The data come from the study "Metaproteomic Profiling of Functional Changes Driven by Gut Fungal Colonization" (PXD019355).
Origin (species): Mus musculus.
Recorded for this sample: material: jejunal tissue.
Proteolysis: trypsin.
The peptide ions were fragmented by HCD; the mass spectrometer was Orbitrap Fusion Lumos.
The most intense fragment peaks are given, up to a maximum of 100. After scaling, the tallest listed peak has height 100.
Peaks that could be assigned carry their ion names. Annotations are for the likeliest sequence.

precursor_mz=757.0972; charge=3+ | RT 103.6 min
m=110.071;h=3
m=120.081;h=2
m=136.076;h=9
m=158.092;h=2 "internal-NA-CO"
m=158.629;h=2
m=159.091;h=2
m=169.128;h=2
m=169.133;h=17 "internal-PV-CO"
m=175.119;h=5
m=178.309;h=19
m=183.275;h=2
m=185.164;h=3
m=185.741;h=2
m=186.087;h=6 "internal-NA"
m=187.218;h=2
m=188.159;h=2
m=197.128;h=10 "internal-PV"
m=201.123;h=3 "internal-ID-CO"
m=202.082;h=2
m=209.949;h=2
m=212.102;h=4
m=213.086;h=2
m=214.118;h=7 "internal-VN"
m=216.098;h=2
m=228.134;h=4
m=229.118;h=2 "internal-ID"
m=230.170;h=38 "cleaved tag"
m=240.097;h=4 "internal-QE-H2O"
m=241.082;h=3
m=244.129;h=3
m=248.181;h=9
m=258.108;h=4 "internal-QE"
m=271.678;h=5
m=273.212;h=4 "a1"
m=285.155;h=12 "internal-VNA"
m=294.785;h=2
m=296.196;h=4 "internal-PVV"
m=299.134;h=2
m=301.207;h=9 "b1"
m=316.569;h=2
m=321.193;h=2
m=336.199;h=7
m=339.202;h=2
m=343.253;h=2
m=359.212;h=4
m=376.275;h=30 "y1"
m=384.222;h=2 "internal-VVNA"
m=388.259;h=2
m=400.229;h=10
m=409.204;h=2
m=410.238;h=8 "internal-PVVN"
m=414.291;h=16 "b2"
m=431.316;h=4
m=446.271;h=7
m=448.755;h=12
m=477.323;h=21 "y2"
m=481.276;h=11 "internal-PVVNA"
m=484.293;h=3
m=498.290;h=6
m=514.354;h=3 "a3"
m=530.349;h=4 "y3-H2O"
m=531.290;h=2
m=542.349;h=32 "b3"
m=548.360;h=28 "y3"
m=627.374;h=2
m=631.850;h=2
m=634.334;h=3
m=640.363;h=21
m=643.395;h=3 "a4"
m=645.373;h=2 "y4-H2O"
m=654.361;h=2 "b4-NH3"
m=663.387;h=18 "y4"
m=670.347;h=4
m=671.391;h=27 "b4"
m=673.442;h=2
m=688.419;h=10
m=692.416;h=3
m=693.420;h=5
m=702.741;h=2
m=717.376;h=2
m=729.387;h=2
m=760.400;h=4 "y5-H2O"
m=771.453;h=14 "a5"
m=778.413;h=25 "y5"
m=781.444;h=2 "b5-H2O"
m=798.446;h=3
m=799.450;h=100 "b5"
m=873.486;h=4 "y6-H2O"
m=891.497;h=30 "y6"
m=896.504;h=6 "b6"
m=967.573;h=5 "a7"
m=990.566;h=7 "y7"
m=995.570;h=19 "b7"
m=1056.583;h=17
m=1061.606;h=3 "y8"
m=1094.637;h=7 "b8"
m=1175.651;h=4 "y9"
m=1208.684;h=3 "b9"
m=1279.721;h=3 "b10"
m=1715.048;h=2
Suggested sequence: (tmt)-ALQEQPVVNAVIDDATK(tmt) (very strong, 99%)
Modified residues: a TMT 6/10/11-plex tag on the N-terminus and a TMT 6/10/11-plex tag on K17; Monoisotopic mass: 2268.2731 Da; Precursor error: -1.5 ppm; Matched intensity: 70%; Cleavages seen: 16 of 16; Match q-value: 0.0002; Source protein: Dihydrolipoyllysine-residue succinyltransferase component of 2-oxoglutarate dehydrogenase complex, mitochondrial (Dlst, Q9D2G2); Species: Mus musculus; Specificity: one end was not made by the enzyme